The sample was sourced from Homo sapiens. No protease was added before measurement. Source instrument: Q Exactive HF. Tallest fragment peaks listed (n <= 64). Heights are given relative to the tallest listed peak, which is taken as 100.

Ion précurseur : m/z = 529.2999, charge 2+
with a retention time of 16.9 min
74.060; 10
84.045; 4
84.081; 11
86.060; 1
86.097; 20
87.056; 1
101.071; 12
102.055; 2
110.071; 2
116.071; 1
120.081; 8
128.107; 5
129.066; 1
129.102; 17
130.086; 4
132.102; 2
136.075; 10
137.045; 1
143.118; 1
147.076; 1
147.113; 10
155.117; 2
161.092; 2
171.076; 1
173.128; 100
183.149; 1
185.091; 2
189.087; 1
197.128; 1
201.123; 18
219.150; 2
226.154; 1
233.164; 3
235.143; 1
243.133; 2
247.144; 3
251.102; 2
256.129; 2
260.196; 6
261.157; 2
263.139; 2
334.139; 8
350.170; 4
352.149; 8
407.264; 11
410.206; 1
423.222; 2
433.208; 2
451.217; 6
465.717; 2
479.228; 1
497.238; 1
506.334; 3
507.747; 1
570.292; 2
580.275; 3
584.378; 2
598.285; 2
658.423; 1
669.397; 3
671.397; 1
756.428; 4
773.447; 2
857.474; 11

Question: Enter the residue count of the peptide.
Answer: Residues: 9.

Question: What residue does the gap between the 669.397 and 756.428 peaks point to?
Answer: The gap comes to 87.031. The residue that fits is serine (S), residue mass 87.032.

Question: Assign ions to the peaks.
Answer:
74.060,a(1)
84.081,immonium K-17
86.097,immonium L/I
120.081,immonium F
129.102,y(1)-18
130.086,y(1)-17
136.075,immonium Y
147.113,y(1)
161.092,int. TS-28
171.076,int. TS-18
173.128,a(2)
189.087,int. TS
201.123,b(2)
219.150,int. VF-28
233.164,int. FL-28
235.143,int. YV-28
247.144,int. VF
251.102,int. SY
260.196,y(2)
261.157,int. FL
263.139,int. YV
334.139,int. TSY-18
350.170,int. SYV
352.149,int. TSY
407.264,y(3)
410.206,int. YVF
451.217,int. VTSY
497.238,int. SYVF
506.334,y(4)
669.397,y(5)
756.428,y(6)
857.474,y(7)

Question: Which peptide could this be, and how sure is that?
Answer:
1) TVTSYVFLK [99%]

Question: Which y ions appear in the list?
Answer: y1, y2, y3, y4, y5, y6 and y7.

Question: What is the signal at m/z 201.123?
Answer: The ion observed at m/z 201.123 is b(2). It represents the first 2 residues (TV), charge 1+.

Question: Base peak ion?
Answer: Peak at m/z 173.128, assigned a(2): the first 2 residues (TV), charge 1+, minus CO.

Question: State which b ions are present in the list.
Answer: b2.